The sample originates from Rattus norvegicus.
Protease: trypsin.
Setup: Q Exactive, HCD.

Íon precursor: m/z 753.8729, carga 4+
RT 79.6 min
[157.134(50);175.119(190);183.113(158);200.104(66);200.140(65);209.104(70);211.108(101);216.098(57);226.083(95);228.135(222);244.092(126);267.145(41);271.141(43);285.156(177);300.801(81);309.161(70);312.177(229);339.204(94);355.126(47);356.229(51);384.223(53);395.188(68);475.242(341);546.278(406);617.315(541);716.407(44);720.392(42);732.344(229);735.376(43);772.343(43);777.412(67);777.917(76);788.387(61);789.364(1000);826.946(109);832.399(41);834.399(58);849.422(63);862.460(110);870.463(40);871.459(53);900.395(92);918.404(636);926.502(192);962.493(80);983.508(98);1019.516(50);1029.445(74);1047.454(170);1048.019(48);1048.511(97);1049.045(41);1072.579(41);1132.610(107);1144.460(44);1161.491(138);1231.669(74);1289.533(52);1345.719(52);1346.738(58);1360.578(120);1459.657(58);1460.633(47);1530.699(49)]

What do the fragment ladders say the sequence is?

Given a precursor m/z of 753.8729 and a charge of 4+, the neutral mass equals 3011.462 Da.

Take water plus a proton (19.018) as the start and read the y series from the C-terminus:
y1 175.119: +156.101 = R
y2 312.177: +137.058 = H
y3 475.242: +163.065 = Y
y4 546.278: +71.036 = A
y5 617.315: +71.037 = A
y6 732.344: +115.029 = D
y7 789.364: +57.020 = G
y8 918.404: +129.040 = E
y9 1047.454: +129.050 = E
y10 1161.491: +114.037 = N
y11 1289.533: +128.042 = Q
y12 1360.578: +71.045 = A
y13 1459.657: +99.079 = V
y14 1530.699: +71.042 = A
The last y ion falls 1481.77 short of MH+, which corresponds to an unassigned stretch

b series, read from the N-terminus, starting from a proton (1.007):
b2 228.135: +227.128 = tentatively A + R, or L/I + N, or Q + V, order unknown
b3 285.156: +57.021 = G
b4 384.223: +99.067 = V
b? 849.422: +465.199 = an unassigned stretch
b? 962.493: +113.071 = L/I
b? 1019.516: +57.023 = G
b? 1132.610: +113.094 = L/I
b? 1231.669: +99.059 = V
b? 1345.719: +114.050 = N

b 1345.719 plus y 1530.699 differs from the neutral mass plus two protons by 137.06 = H

Sequence with mass gaps: [gap 227.128]GV[gap 465.199]LGLVNHAVAQNEEGDAAYHR. L is written for L/I.

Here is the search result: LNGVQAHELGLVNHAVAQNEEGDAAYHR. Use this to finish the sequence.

LN accounts for the 227.128 gap (calc. 227.127).
QAHE accounts for the 465.199 gap (calc. 465.197).
Peptide mass: 3011.460 Da (calculated).

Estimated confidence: 99%
Peak annotations:
175.12  y(1) +R
312.18  y(2) +H
475.24  y(3) +Y
546.28  y(4) +A
617.32  y(5) +A
309.16  y(5)^2
732.34  y(6) +D
789.36  y(7) +G
395.19  y(7)^2
918.40  y(8) +E
1047.45  y(9) +E
1161.49  y(10) +N
1289.53  y(11) +Q
1360.58  y(12) +A
1459.66  y(13) +V
1530.70  y(14) +A
834.40  y(23)^3
228.14  b(2) +LN
285.16  b(3) +G
384.22  b(4) +V
849.42  b(8)
962.49  b(9) +L
1019.52  b(10) +G
1132.61  b(11) +L
1231.67  b(12) +V
1345.72  b(13) +N
777.41  b(15)^2 +HA
826.95  b(16)^2 +V
862.46  b(17)^2 +A
926.50  b(18)^2 +Q
983.51  b(19)^2 +N
772.34  y(7)-NH3
900.40  y(8)-H2O
1029.45  y(9)-H2O
1144.46  y(10)-NH3
211.11  b(2)-NH3
267.15  b(3)-H2O
832.40  b(8)-NH3
200.14  a(2)
356.23  a(4)
200.10  QA internal
209.10  AH internal
216.10  NE-CO internal
226.08  NE-H2O internal
244.09  NE internal
271.14  NGV internal
777.92  b(15)^2+i